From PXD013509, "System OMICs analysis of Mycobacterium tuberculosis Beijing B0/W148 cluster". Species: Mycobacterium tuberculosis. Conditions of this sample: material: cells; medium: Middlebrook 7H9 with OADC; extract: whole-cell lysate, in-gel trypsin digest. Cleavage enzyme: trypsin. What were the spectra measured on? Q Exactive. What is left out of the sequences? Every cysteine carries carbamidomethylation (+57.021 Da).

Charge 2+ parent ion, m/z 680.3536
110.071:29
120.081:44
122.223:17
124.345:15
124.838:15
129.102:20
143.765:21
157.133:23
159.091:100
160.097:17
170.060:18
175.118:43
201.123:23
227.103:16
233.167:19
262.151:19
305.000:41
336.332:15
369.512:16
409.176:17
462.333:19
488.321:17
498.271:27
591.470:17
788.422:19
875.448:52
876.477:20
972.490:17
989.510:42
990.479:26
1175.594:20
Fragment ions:
  175.118 y1 +R
  262.151 y2 +S
  488.321 y4 +LI
  788.422 y7 +NGE
  875.448 y8 +S
  989.510 y9 +N
  1175.594 y10 +W
  972.490 y9-NH3
  157.133 a2
  201.123 int(IS)
  159.091 imm(W)
Candidate: ALWNSNGELISR - 0.99
PTMs: none
Elemental formula: C59H94N18O19
Error: -1.2 ppm
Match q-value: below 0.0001
Source protein: Phthiodiolone/phenolphthiodiolone dimycocerosates ketoreductase (Rv2951c, P9WIB7)
Protein positions: 156-167
Organism: Mycobacterium tuberculosis
Neutral mass: 1358.693 Da